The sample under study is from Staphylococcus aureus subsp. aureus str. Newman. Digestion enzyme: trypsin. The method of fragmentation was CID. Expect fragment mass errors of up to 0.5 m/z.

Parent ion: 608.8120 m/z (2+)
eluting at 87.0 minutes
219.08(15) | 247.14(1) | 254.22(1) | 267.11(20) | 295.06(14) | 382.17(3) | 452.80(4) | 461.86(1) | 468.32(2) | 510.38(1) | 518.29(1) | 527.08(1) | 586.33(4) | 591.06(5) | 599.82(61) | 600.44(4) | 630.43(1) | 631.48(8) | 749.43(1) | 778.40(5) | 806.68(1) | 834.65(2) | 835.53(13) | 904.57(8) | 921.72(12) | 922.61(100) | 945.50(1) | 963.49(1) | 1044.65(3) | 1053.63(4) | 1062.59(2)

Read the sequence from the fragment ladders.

Precursor neutral mass is 1215.609 Da (m/z 608.8120, charge state 2+).

Take water plus a proton (19.018) as the start and read the y series from the C-terminus:
y 254.22: +235.20 = residues not identified by this step
y 631.48: +377.26 = residues not identified by this step
y 778.40: +146.92 = F
y 835.53: +57.13 = G
y 922.61: +87.08 = S
y 1053.63: +131.02 = M
Gap from the last y ion to MH+: 162.99 = Y

From a start of one proton (1.007), the b ions read from the N-terminal end:
b2 295.06: +294.05 = possibly F + F, or F + M(+15.99), or M + Y, or M(+15.99) + M(+15.99) (order not shown)
b3 382.17: +87.11 = S
b5 586.33: +204.16 = possibly F + G, or G + M(+15.99) (order not shown)
b6 749.43: +163.10 = Y
b8 963.49: +214.06 = possibly D + V, or L/I + T (order not shown)
b9 1062.59: +99.10 = V
Step from the last b ion to MH+ less water: 136.02 = residues not identified by this step

What the steps support is YMSGFY<gap 214.06>V<gap 136.02>; they leave the rest open.

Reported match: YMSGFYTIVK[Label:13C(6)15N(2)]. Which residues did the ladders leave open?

TI accounts for the 214.06 gap (calc. 214.132).
K[Label:13C(6)15N(2)] accounts for the 136.02 gap (calc. 136.109).
The whole peptide comes to 1215.609 Da, against 1215.609 measured.

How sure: near certain
Assigned peaks:
mz,ion
254.22,y2+
631.48,y5+
778.40,y6+
835.53,y7+
922.61,y8+
1053.63,y9+
295.06,b2+
382.17,b3+
586.33,b5+
749.43,b6+
963.49,b8+
1062.59,b9+
904.57,y8-H2O+
452.80,y8-H2O++
945.50,b8-H2O+
1044.65,b9-H2O+
267.11,a2+
599.82,precursor-H2O++